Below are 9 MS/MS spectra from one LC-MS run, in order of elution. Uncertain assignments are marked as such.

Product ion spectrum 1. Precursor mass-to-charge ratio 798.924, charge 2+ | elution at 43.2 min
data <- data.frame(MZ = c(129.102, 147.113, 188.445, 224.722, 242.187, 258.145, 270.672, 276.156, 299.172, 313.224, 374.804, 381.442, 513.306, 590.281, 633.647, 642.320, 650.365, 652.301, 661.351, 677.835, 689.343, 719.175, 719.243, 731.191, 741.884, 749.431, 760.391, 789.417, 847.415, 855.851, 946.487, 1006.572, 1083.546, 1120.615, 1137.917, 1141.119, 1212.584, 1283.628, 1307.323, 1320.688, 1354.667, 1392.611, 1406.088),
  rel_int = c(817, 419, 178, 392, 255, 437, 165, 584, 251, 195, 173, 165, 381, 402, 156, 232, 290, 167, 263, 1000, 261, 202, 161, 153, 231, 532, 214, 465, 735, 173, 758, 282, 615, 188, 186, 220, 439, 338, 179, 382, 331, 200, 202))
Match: LKAAEHVSAVNAEEK at M+1, 99%
Mods: none | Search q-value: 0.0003 | Protein's organism: Drosophila melanogaster | Residues whose order the peaks leave open: A12-E13
Peak annotations: 129.10 [y1-H2O] | 147.11 [y1] | 242.19 [b2] | 258.15 [y2-H2O] | 276.16 [y2] | 313.22 [b3] | 513.31 [b5] | 590.28 [y5] | 642.32 [y12 2+] | 650.37 [b6] | 677.84 [y13 2+] | 689.34 [y6] | 741.88 [y14 2+] | 749.43 [b7] | 760.39 [y7] | 789.42 [parent-H2O 2+] | 847.42 [y8] | 946.49 [y9] | 1006.57 [b10] | 1083.55 [y10] | 1120.62 [b11] | 1212.58 [y11] | 1283.63 [y12] | 1320.69 [b13] | 1354.67 [y13]

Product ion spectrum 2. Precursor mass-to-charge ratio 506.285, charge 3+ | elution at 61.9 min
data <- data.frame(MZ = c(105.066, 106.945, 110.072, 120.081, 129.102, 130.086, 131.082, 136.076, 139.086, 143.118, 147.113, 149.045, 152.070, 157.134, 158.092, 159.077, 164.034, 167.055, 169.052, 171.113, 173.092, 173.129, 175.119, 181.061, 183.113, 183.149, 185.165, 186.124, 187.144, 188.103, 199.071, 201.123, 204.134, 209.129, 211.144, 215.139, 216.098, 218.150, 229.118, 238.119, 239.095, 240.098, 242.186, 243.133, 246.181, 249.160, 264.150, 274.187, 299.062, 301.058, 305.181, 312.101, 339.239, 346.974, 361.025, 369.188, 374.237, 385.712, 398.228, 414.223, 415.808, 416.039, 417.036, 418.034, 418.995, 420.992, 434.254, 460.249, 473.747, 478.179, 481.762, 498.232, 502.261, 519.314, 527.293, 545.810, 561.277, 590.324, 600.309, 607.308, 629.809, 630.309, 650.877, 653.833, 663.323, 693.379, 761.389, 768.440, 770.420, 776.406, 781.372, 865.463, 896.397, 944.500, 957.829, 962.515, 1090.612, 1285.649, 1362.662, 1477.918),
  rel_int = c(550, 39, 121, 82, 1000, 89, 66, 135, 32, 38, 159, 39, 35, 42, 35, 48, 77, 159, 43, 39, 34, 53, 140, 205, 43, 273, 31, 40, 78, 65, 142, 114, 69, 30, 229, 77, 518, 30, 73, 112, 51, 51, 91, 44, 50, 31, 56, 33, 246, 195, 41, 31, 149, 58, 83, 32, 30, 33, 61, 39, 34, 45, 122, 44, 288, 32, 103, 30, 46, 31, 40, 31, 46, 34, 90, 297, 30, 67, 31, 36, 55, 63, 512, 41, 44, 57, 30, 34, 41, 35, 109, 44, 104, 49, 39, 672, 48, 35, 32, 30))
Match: SQPLKPTASSTLTGK at M+1, 99%
Mods: none | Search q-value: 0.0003 | Protein's organism: Drosophila melanogaster | Residues whose order the peaks leave open: S1-Q2, P3-L4, T7-A8, T11-L12
Peak annotations: 129.10 [y1-H2O] | 130.09 [y1-NH3] | 147.11 [y1] | 186.12 [y2-H2O] | 188.10 [a2] | 199.07 [b2-NH3] | 201.12 [y4-NH3 2+] | 204.13 [y2] | 216.10 [b2] | 305.18 [y3] | 339.24 [internal-PLK] | 434.25 [y13 3+] | 481.76 [y10 2+] | 519.31 [y5] | 545.81 [y11 2+] | 650.88 [y13 2+] | 693.38 [y7] | 865.46 [y9] | 944.50 [y10-H2O] | 962.52 [y10] | 1090.61 [y11]

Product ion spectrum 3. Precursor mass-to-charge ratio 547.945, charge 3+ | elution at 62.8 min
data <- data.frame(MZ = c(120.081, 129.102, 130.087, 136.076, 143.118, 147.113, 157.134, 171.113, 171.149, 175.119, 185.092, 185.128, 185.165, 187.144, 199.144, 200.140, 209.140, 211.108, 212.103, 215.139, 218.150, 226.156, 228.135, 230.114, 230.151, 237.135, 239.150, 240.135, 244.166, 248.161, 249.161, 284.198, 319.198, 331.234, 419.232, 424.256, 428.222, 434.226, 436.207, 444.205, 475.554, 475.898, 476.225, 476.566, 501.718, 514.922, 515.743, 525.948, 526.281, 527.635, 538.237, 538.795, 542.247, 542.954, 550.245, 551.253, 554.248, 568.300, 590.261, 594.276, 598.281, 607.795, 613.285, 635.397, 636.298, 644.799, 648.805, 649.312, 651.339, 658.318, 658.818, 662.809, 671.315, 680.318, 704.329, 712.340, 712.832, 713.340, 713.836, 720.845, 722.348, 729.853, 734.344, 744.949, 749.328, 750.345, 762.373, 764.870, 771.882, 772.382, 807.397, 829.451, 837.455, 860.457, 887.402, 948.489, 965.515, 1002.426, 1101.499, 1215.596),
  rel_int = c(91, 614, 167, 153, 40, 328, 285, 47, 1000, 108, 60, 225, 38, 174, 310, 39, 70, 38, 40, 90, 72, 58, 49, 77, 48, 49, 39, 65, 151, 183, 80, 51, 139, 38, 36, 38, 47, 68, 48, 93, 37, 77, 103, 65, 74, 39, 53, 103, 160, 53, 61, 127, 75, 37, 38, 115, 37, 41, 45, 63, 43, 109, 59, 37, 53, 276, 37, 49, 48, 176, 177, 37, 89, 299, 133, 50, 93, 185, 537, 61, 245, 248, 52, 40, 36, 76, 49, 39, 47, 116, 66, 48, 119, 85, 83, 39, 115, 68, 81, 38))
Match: VVQTIVDHH(ox)YDATK, 30%; alternatively VVQTIVDH(ox)HYDATK, 25%
Localization is not certain.
Peak annotations (top candidate): 129.10 [y1-H2O] | 130.09 [y1-NH3] | 136.08 [Imm-Y] | 147.11 [y1] | 171.15 [a2] | 187.14 [internal-TI-CO] | 199.14 [b2] | 200.14 [internal-VQ-CO] | 212.10 [internal-QT-H2O] | 215.14 [internal-TI] | 228.14 [internal-VQ] | 230.11 [internal-QT] | 230.15 [y2-H2O] | 248.16 [y2] | 319.20 [y3] | 434.23 [y4] | 444.21 [y7 2+] | 501.72 [y8 2+] | 514.92 [y13 3+] | 542.25 [y9-H2O 2+] | 551.25 [y9 2+] | 607.80 [y10 2+] | 649.31 [y11-H2O 2+] | 658.32 [y11 2+] | 658.82 [y11 2+ 13C] | 713.34 [y12-H2O 2+] | 713.84 [y12-NH3 2+] | 722.35 [y12 2+] | 750.35 [y6] | 771.88 [y13 2+] | 887.40 [y7] | 1002.43 [y8] | 1101.50 [y9]

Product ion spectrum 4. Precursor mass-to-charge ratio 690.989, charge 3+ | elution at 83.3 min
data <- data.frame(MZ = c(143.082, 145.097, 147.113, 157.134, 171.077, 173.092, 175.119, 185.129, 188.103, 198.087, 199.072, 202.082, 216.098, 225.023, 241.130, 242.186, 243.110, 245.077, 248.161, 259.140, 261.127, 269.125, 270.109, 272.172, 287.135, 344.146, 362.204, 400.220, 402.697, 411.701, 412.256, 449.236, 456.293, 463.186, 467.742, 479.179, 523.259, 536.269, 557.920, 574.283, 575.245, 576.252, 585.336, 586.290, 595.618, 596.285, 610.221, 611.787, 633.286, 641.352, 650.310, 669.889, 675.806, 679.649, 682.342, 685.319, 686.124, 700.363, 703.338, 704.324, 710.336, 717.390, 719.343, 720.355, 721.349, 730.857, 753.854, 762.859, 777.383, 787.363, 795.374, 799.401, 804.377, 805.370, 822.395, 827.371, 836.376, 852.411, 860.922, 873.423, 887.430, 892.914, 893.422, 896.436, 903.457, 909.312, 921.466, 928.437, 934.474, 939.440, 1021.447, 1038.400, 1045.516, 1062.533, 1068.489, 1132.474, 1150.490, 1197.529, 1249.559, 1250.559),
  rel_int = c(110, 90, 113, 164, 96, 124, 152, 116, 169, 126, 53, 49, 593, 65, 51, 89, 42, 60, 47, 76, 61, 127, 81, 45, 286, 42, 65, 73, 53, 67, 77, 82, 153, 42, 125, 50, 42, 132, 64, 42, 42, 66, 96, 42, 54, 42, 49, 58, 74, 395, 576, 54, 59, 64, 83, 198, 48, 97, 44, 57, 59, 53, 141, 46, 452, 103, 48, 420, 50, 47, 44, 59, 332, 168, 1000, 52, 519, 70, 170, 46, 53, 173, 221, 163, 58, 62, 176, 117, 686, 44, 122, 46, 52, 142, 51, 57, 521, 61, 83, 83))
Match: NTAIM(diox)SEMVQPHDEPAIR, 45%; alternatively NTAIMSEM(diox)VQPHDEPAIR, 45%
Localization is not certain.
Protein's organism: Drosophila melanogaster
Peak annotations (top candidate): 175.12 [y1] | 188.10 [a2] | 198.09 [b2-H2O] | 199.07 [b2-NH3] | 216.10 [b2] | 259.14 [a3] | 269.13 [b3-H2O] | 270.11 [b3-NH3] | 287.14 [b3] | 400.22 [b4] | 456.29 [y4] | 467.74 [y8 2+] | 523.26 [y9-NH3 2+] | 585.34 [y5] | 595.62 [y15 3+] | 685.32 [parent-NH3 3+] | 700.36 [y6] | 827.37 [y14-H2O 2+] | 836.38 [y14 2+] | 892.91 [y15 2+] | 893.42 [y15 2+ 13C] | 928.44 [y16 2+] | 934.47 [y8] | 1062.53 [y9]
Further peaks fit a co-eluting peptide: IKFTDDGEDEVTANSSNTK/3 at m/z 690.99, with 147.11 [y1] | 242.19 [b2] | 248.16 [y2] | 362.20 [y3] | 449.24 [y4] | 536.27 [y5] | 650.31 [y6] | 720.36 [b6] | 721.35 [y7] | 777.38 [b7] | 822.40 [y8] | 921.47 [y9] | 1021.45 [b9] | 1150.49 [b10] | 1249.56 [b11]

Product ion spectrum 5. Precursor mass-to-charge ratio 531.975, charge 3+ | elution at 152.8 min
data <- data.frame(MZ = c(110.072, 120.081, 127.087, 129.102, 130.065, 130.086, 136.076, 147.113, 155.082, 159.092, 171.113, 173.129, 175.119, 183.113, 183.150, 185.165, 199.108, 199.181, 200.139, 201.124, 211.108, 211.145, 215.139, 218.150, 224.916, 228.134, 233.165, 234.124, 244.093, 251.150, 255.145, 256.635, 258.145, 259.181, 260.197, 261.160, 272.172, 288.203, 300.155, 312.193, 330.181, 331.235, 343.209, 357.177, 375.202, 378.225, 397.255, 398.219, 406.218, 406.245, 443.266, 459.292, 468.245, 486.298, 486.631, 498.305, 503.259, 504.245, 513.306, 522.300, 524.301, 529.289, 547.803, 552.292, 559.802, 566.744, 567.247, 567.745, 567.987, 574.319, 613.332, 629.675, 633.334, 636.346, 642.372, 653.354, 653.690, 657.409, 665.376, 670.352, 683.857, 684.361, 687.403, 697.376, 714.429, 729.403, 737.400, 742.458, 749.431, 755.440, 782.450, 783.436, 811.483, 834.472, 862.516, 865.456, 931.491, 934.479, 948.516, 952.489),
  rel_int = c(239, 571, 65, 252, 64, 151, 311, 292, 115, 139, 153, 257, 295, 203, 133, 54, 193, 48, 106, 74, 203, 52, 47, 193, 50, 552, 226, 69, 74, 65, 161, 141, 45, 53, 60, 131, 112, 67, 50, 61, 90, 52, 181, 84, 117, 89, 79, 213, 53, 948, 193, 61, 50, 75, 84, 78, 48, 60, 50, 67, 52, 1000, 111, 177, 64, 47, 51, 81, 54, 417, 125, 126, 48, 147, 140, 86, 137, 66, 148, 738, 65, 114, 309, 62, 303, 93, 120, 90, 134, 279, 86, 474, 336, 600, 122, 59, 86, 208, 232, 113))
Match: VRLEN(deam)GLPGFIHIK, 98%
Mods: deamidation on N5 | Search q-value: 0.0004 | Residues whose order the peaks leave open: V1-E4, F10-I11
Peak annotations: 110.07 [Imm-H] | 120.08 [b2-NH3 2+] | 129.10 [y1-H2O] | 130.09 [y1-NH3] | 147.11 [y1] | 260.20 [y2] | 397.26 [y3] | 398.22 [internal-FIH] | 406.25 [y7 2+] | 498.31 [b4] | 552.29 [internal-PGFIH] | 613.33 [b5] | 657.41 [y5] | 665.38 [internal-PGFIHI] | 670.35 [b6] | 714.43 [y6] | 755.44 [a7] | 783.44 [b7] | 811.48 [y7]

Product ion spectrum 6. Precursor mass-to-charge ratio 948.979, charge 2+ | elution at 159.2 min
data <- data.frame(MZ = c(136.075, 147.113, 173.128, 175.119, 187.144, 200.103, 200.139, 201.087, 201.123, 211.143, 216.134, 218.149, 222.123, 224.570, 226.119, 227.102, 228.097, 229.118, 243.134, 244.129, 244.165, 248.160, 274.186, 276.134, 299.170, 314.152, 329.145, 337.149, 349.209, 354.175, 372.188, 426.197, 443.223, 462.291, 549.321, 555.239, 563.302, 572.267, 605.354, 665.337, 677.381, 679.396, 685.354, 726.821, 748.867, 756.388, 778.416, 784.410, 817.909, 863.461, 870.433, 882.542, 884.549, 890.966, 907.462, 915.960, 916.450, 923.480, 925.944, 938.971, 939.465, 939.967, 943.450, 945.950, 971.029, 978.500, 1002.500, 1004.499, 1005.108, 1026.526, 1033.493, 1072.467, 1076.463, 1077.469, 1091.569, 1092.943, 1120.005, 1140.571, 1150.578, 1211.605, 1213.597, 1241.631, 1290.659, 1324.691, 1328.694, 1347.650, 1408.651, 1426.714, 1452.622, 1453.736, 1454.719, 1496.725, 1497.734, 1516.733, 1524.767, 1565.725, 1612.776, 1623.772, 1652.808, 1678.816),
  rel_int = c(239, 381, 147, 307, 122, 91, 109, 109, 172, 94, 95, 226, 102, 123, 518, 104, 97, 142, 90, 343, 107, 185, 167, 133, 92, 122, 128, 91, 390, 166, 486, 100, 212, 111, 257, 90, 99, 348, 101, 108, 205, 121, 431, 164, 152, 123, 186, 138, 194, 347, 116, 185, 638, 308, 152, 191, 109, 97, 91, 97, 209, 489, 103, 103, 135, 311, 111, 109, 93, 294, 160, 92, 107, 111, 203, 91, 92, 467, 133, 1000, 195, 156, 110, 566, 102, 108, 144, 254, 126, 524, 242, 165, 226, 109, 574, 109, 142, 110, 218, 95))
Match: DKQAEIANYWQSLTTK at M+1, 99%
Mods: none | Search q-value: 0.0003 | Protein's organism: Drosophila melanogaster | Residues whose order the peaks leave open: none
Peak annotations: 136.08 [Imm-Y] | 147.11 [y1] | 173.13 [internal-SL-CO] | 200.10 [internal-QA] | 201.09 [internal-AE] | 201.12 [internal-SL] | 216.13 [a2] | 226.12 [b2-H2O] | 227.10 [b2-NH3] | 243.13 [internal-EI] | 244.13 [b2] | 248.16 [y2] | 299.17 [internal-IAN] | 329.15 [internal-QAE] | 349.21 [y3] | 354.18 [b3-H2O] | 372.19 [b3] | 426.20 [b4-NH3] | 443.22 [b4] | 462.29 [y4] | 549.32 [y5] | 555.24 [b5-NH3] | 572.27 [b5] | 677.38 [y6] | 685.35 [b6] | 756.39 [b7] | 817.91 [y14-H2O 2+] | 863.46 [y7] | 870.43 [b8] | 890.97 [y15 2+] | 939.47 [parent-H2O 2+] | 939.97 [parent-NH3 2+] | 1026.53 [y8] | 1033.49 [b9] | 1140.57 [y9] | 1211.61 [y10] | 1324.69 [y11] | 1453.74 [y12] | 1524.77 [y13]

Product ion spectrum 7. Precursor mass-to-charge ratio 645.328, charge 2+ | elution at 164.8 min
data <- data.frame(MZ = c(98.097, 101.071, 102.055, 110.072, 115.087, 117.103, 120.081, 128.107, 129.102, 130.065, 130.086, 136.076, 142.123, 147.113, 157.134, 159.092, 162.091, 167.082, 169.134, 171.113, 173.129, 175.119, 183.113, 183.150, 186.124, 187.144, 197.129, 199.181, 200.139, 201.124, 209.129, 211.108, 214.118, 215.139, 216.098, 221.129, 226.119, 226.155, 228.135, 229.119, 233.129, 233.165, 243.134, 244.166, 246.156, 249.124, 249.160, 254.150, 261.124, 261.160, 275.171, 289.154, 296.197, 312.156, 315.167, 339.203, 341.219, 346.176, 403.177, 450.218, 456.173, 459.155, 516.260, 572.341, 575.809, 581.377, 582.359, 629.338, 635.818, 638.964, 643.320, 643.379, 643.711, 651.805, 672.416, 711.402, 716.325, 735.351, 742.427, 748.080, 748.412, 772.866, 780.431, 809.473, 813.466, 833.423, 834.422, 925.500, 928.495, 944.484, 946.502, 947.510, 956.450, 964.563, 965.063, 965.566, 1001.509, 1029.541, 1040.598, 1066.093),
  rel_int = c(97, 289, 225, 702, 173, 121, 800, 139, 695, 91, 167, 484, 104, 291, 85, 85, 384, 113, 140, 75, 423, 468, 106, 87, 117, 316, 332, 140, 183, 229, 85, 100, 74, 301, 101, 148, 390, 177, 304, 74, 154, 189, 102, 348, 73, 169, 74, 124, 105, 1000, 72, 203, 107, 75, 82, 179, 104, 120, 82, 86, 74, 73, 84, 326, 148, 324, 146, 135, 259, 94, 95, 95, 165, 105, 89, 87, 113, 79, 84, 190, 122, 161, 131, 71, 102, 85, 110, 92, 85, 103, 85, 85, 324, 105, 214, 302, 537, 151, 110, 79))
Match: QMTDALLIC(nem)R at M+1, 90%
Mods: N-ethylmaleimide on C9 | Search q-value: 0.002 | Protein's organism: Drosophila melanogaster | Residues whose order the peaks leave open: Q1-M2
Peak annotations: 101.07 [a1] | 175.12 [y1] | 403.18 [y2] | 459.16 [b4-NH3] | 516.26 [y3] | 635.82 [parent-H2O 2+] | 742.43 [y5] | 813.47 [y6] | 928.50 [y7] | 1029.54 [y8]

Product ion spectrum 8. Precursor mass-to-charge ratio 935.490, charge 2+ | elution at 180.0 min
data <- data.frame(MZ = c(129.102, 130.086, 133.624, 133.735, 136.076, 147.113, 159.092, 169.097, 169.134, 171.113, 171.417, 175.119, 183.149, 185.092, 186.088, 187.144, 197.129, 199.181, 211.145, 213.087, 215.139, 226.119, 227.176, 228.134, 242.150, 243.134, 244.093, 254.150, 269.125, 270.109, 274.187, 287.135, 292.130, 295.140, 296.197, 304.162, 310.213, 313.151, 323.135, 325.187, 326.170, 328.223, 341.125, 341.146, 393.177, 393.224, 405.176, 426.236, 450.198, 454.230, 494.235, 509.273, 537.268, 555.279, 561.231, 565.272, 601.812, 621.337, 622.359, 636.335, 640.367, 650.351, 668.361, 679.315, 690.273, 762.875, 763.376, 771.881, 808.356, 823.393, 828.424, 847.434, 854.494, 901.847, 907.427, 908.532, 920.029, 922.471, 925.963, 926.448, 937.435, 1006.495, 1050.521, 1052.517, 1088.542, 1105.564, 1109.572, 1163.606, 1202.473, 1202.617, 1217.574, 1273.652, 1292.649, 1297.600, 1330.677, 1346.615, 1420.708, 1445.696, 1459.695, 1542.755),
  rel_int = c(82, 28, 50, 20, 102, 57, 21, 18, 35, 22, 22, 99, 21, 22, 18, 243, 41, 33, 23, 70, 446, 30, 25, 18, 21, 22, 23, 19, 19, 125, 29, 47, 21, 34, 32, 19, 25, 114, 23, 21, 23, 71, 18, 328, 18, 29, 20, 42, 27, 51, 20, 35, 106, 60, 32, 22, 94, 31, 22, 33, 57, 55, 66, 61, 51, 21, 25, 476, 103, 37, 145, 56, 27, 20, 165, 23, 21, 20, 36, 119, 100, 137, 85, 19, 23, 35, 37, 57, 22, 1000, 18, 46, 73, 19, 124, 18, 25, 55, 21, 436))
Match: TLLPDGAPVVVENAW(kyn)ER, 90%
Mods: oxidation to kynurenine on W15 | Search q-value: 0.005 | Residues whose order the peaks leave open: T1-L2
Peak annotations: 159.09 [Imm-W] | 169.10 [internal-AP] | 175.12 [y1] | 183.15 [internal-LP-CO] | 185.09 [internal-PD-CO] | 186.09 [internal-NA] | 187.14 [a2] | 197.13 [b2-H2O] | 199.18 [internal-LL-CO] | 211.15 [internal-LP] | 213.09 [internal-PD] | 215.14 [b2] | 226.12 [internal-GAP] | 227.18 [internal-LL] | 244.09 [internal-EN] | 270.11 [internal-PDG] | 287.14 [y2-NH3] | 296.20 [internal-PVV] | 304.16 [y2] | 310.21 [b3-H2O] | 325.19 [internal-GAPV] | 326.17 [internal-LPD] | 328.22 [b3] | 341.15 [internal-PDGA] | 494.24 [y3] | 537.27 [internal-PDGAPV] | 565.27 [y4] | 601.81 [y10 2+] | 640.37 [a7] | 650.35 [b7-H2O] | 668.36 [b7] | 679.32 [y5] | 762.88 [y14-H2O 2+] | 763.38 [y14-H2O 2+ 13C] | 771.88 [y14 2+] | 808.36 [y6] | 828.42 [y15 2+] | 907.43 [y7] | 1006.50 [y8] | 1088.54 [y9-NH3] | 1105.56 [y9] | 1202.62 [y10] | 1273.65 [y11] | 1330.68 [y12] | 1445.70 [y13] | 1542.76 [y14]

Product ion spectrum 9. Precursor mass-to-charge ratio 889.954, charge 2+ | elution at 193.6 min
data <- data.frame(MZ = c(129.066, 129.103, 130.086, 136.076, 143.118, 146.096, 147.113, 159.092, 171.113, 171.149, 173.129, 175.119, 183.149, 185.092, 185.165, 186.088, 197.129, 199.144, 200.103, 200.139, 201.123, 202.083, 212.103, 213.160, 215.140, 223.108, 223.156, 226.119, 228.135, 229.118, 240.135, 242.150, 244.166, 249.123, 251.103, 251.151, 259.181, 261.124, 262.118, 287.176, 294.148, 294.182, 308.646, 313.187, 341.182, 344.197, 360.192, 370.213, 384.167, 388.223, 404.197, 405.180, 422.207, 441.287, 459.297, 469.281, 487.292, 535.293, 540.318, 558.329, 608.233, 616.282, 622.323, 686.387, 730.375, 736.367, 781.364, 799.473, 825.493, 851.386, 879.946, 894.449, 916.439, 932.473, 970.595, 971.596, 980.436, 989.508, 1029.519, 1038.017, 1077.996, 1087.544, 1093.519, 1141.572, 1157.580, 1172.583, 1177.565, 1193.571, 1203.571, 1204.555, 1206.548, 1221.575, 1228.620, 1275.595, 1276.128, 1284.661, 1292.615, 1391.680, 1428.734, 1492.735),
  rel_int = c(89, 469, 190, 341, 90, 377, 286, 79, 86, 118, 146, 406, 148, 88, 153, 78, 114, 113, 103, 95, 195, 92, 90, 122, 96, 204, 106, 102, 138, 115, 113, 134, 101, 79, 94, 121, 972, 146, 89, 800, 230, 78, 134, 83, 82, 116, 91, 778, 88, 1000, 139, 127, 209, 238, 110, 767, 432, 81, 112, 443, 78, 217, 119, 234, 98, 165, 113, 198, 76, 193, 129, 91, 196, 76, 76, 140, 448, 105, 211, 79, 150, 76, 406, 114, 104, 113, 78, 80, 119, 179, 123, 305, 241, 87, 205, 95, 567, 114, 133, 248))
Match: (+26)-IFTVAQIEDNSIQM(ox)K, 85%
Mods: an acetaldehyde adduct on the N-terminus and oxidation on M14 | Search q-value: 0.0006 | Protein's organism: Drosophila melanogaster | Residues whose order the peaks leave open: I1-F2
Peak annotations: 129.10 [y1-H2O] | 130.09 [y1-NH3] | 143.12 [internal-VA-CO] | 147.11 [y1] | 171.11 [internal-VA] | 173.13 [internal-TV-CO] | 200.10 [internal-AQ] | 201.12 [internal-TV] | 202.08 [internal-NS] | 242.15 [internal-QI] | 249.12 [internal-FT] | 259.18 [a2] | 287.18 [b2] | 294.15 [y2] | 313.19 [internal-AQI] | 370.21 [b3-H2O] | 388.22 [b3] | 404.20 [y3-H2O] | 405.18 [y3-NH3] | 422.21 [y3] | 459.30 [a4] | 469.28 [b4-H2O] | 487.29 [b4] | 535.29 [y4] | 540.32 [b5-H2O] | 558.33 [b5] | 622.32 [y5] | 686.39 [b6] | 736.37 [y6] | 799.47 [b7] | 851.39 [y7] | 916.44 [y8-CH4SO] | 980.44 [y8] | 1029.52 [y9-CH4SO] | 1093.52 [y9] | 1157.58 [b10] | 1203.57 [y10-H2O] | 1204.56 [y10-NH3] | 1221.58 [y10] | 1228.62 [y11-CH4SO] | 1275.60 [y11-NH3] | 1292.62 [y11] | 1391.68 [y12] | 1428.73 [y13-CH4SO] | 1492.74 [y13]

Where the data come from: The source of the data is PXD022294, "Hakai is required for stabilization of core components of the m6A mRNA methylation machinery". The sample is from Drosophila melanogaster. Experimental condition: strain: S2R+; material: cells; genotype: control knockdown (lacZ dsRNA). Proteins were digested with trypsin. The instrument in this experiment was Q Exactive Plus; ions were fragmented by HCD.